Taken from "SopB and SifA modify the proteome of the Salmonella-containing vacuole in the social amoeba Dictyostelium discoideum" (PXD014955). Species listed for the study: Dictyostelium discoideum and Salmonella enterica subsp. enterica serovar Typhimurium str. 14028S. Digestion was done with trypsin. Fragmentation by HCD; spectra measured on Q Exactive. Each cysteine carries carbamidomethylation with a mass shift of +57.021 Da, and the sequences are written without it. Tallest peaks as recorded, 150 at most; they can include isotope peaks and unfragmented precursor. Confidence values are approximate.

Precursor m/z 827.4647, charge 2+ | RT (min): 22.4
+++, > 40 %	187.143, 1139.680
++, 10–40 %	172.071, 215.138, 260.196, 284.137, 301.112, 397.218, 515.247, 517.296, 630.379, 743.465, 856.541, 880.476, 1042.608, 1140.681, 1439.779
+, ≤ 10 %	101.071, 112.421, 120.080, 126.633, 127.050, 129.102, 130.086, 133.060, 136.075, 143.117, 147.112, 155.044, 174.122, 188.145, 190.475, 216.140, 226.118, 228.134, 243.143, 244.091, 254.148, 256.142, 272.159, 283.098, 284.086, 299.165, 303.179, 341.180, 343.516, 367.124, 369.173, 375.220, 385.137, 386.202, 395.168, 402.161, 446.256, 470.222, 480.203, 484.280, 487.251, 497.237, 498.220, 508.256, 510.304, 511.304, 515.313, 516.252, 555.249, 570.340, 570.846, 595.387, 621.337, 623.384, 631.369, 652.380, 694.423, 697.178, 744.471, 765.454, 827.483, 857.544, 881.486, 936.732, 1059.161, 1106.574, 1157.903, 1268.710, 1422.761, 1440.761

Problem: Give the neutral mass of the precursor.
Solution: Mass (neutral) 1652.915 Da, computed as (m/z − 1.00728) × 2.

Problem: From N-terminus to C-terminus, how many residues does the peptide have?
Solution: 15 amino acid residues.

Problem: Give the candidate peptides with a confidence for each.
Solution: TIGNEPWLLLAADIK (near certain, 99%)

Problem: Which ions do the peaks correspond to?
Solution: a2 = 187.14, y10 = 1139.68, y10 M+1 = 1140.68, b2 = 215.14, y5 = 517.30, y6 = 630.38, int GN = 172.07, y7 = 743.47, y13 = 1439.78, b5 = 515.25, y2 = 260.20, int GNE = 301.11, int PWL = 397.22, int PW = 284.14, y8 = 856.54, y1 = 147.11, int PWLL = 510.30, y10²⁺ = 570.34, y4 = 446.26, y3 = 375.22, y1-H2O = 129.10, b4 = 386.20, y10²⁺ M+1 = 570.85, b4-NH3 = 369.17, int NE = 244.09, b3 = 272.16, y11 = 1268.71, b5-H2O = 497.24, b3-H2O = 254.15, int PWLLLA = 694.42, b5-NH3 = 498.22, y13-NH3 = 1422.76, int PW-CO = 256.14, y8 M+1 = 857.54, b5 M+1 = 516.25, y1-NH3 = 130.09, int PWLL M+1 = 511.30, a5 = 487.25, b2 M+1 = 216.14, y7 M+1 = 744.47, a2 M+1 = 188.15

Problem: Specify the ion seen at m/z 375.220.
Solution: The annotation at m/z 375.220 is y3, which stands for the last 3 residues (DIK), charge 1+.

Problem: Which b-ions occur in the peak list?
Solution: b2, b3, b4 and b5.